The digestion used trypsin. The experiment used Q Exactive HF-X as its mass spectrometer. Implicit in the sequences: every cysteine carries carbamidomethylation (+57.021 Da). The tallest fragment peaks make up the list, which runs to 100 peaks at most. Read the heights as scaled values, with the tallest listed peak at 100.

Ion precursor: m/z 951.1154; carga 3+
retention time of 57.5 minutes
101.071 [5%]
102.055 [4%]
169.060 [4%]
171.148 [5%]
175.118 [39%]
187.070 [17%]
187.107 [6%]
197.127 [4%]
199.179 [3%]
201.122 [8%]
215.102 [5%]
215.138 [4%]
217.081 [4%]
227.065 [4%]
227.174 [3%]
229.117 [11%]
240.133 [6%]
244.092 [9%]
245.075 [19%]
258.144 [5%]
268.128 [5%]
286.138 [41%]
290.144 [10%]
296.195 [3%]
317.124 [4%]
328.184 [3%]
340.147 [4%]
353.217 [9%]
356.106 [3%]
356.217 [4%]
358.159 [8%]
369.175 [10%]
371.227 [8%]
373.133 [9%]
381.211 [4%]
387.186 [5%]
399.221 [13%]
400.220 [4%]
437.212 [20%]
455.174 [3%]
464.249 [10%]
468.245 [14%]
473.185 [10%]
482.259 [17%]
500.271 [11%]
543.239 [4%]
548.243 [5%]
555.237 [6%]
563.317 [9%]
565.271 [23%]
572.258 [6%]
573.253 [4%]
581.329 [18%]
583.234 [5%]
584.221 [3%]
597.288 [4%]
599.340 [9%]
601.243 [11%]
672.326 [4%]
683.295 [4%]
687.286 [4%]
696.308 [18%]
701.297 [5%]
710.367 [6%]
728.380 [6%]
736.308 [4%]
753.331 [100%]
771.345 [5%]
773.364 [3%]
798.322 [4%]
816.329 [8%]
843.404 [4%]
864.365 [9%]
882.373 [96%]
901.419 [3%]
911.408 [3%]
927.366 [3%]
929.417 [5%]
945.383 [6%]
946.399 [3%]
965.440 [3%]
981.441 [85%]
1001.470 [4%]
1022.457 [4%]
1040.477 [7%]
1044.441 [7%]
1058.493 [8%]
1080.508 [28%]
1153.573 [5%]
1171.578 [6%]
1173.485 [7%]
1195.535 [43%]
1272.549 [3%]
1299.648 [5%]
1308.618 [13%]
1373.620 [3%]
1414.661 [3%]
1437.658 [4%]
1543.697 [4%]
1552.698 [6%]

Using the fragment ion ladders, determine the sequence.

The neutral mass calculated from the precursor m/z 951.1154 and charge 3+ is 2850.324 Da.

y ions read from the C-terminal end; the starting point is water plus a proton (19.018):
y1 175.118: +156.100 = R
y2 290.144: +115.026 = D
y3 437.212: +147.068 = F
y4 565.271: +128.059 = Q
y5 696.308: +131.037 = M
y6 753.331: +57.023 = G
y7 882.373: +129.042 = E
y8 981.441: +99.068 = V
y9 1080.508: +99.067 = V
y10 1195.535: +115.027 = D
y11 1308.618: +113.083 = L/I
y12 1437.658: +129.040 = E
The gap from the last y ion to the whole peptide (MH+) is 1413.67, which corresponds to an open gap

Starting from a proton (1.007), the b series reads from the N-terminus:
b? 187.070: +186.063 = tentatively W, or A + D, or E + G, order unknown
b? 286.138: +99.068 = V
b? 399.221: +113.083 = L/I
b? 500.271: +101.050 = T
b? 599.340: +99.069 = V
b? 728.380: +129.040 = E
b? 1001.470: +273.090 = an open gap
b? 1058.493: +57.023 = G
b? 1171.578: +113.085 = L/I
b? 1414.661: +243.083 = tentatively D + Q, or E + N, or G + W, order unknown
b? 1543.697: +129.036 = E

From these steps alone: [gap 186.063]VLTVE[gap 273.090]GL[gap 243.083]ELDVVEGMQFDR. I and L are not distinguished.

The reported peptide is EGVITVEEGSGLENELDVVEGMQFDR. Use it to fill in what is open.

186.063 = EG (calculated 186.064)
273.090 = EGS (calculated 273.096)
243.083 = EN (calculated 243.086)
Total: 2850.323 Da calculated, 2850.324 Da from the precursor.

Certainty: firm
Annotation: [(101.071, "immonium Q"), (102.055, "a1"), (169.060, "b2-H2O"), (175.118, "y1"), (187.070, "b2"), (187.107, "internal-DV-CO"), (197.127, "internal-IT-H2O"), (201.122, "internal-TV"), (215.102, "internal-DV"), (215.138, "internal-IT"), (229.117, "internal-VE"), (244.092, "internal-EN"), (258.144, "a3"), (268.128, "b3-H2O"), (286.138, "b3"), (290.144, "y2"), (317.124, "internal-GMQ"), (328.184, "internal-LDV"), (340.147, "y5-NH3++"), (358.159, "internal-VEE"), (371.227, "a4"), (373.133, "internal-ENE"), (381.211, "b4-H2O"), (387.186, "internal-SGLE"), (399.221, "b4"), (437.212, "y3"), (482.259, "b5-H2O"), (500.271, "b5"), (548.243, "y4-NH3"), (565.271, "y4"), (581.329, "b6-H2O"), (599.340, "b6"), (696.308, "y5"), (710.367, "b7-H2O"), (728.380, "b7"), (736.308, "y6-NH3"), (753.331, "y6"), (864.365, "y7-H2O"), (882.373, "y7"), (981.441, "y8"), (1001.470, "b10"), (1040.477, "b11-H2O"), (1058.493, "b11"), (1080.508, "y9"), (1153.573, "b12-H2O"), (1171.578, "b12"), (1195.535, "y10"), (1308.618, "y11"), (1414.661, "b14"), (1437.658, "y12"), (1543.697, "b15")]